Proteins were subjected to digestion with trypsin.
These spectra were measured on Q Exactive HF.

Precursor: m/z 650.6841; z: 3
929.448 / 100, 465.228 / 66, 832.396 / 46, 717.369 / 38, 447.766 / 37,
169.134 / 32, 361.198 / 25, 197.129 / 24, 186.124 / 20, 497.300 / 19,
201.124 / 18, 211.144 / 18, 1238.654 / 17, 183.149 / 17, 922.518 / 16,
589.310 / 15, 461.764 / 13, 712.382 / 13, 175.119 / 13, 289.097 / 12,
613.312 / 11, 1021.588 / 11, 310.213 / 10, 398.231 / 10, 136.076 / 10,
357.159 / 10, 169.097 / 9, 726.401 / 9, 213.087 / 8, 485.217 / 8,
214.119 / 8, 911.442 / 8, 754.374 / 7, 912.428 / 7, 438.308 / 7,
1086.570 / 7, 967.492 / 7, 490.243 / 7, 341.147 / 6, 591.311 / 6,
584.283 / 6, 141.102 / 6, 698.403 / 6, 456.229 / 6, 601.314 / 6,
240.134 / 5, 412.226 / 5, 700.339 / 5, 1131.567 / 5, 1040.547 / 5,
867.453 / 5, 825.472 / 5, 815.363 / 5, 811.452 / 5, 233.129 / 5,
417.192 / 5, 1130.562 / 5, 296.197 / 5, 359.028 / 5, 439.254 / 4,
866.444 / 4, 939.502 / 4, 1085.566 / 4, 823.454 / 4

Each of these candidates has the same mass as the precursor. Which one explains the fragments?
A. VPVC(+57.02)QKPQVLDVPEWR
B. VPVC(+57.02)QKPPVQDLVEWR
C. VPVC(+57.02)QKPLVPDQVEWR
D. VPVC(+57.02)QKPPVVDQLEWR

Candidate C, VPVC(+57.02)QKPLVPDQVEWR. Number of matched b and y ions: 9 for A, 10 for B, 17 for C and 9 for D.

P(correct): 99%
Identified fragments: 169.134 [a2] | 175.119 [y1] | 183.149 [internal PL-CO] | 197.129 [b2] | 211.144 [internal PL] | 213.087 [internal PD] | 289.097 [internal C(+57.02)Q] | 296.197 [b3] | 310.213 [internal PLV] | 341.147 [internal PDQ] | 357.159 [internal PVC(+57.02)] | 361.198 [y2] | 417.192 [internal C(+57.02)QK] | 438.308 [internal KPLV] | 456.229 [b4] | 461.764 [b8++] | 465.228 [y7++] | 485.217 [internal PVC(+57.02)Q] | 490.243 [y3] | 584.283 [b5] | 589.310 [y4] | 613.312 [internal PVC(+57.02)QK] | 700.339 [y5-NH3] | 712.382 [b6] | 717.369 [y5] | 815.363 [y6-NH3] | 832.396 [y6] | 911.442 [y7-H2O] | 912.428 [y7-NH3] | 922.518 [b8] | 929.448 [y7] | 1021.588 [b9] | 1238.654 [y10]